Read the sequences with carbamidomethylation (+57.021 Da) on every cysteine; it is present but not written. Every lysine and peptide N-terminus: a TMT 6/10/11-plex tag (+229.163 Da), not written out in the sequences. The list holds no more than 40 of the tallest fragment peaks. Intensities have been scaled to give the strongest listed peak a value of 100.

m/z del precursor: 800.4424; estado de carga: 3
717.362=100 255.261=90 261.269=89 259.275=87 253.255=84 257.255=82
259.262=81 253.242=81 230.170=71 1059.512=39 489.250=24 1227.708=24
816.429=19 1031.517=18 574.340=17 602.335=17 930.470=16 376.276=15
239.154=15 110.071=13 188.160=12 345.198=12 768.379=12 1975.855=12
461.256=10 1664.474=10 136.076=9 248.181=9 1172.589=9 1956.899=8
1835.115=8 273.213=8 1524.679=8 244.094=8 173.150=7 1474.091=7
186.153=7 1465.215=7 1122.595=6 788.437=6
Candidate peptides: {"DGSIDVNEIMESFKK": "near certain, 99%"}
Modified residues: only the fixed ones
Elemental formula: C97[13C]12H178N21[15N]3O33S
Monoisotopic mass: 2398.3022 Da
Matched intensity: 34%
Cleavages seen: 9 of 14
Observed mass: 2398.305 Da
Residues whose order the peaks leave open: G2-S3, M10-K14
Fragment ions: {"y1": 376.28, "y6": 1227.71, "b1": 345.20, "b3": 489.25, "b4": 602.34, "b5": 717.36, "b6": 816.43, "b7": 930.47, "b8": 1059.51, "b9": 1172.59, "a3": 461.26, "a4": 574.34, "a6": 788.44, "a8": 1031.52, "whole tag": 230.17}

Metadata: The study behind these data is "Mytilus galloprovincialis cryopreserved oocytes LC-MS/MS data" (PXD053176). The sample under study is from Mytilus galloprovincialis. Digestion of the proteins employed trypsin. Mass spectrometer: LTQ Orbitrap Elite.